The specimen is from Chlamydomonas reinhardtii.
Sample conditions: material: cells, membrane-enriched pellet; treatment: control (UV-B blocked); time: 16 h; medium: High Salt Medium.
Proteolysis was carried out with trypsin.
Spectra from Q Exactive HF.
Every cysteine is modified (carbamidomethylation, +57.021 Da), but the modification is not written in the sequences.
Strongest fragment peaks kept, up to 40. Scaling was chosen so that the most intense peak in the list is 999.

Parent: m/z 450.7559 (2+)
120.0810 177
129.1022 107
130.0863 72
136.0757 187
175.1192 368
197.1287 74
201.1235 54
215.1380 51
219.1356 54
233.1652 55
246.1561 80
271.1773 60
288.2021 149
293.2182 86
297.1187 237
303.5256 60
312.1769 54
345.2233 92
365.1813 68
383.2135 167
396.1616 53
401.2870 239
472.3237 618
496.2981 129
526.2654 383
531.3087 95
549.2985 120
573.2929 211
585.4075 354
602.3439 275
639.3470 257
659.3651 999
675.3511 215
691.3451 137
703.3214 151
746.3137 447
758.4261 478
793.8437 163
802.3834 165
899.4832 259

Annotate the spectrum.
175.1192 = y1 | 271.1773 = y2-17 | 288.2021 = y2 | 345.2233 = y3 | 531.3087 = y4 | 602.3439 = y5 | 659.3651 = y6 | 758.4261 = y7

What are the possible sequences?
AAVGAWGLR (99%)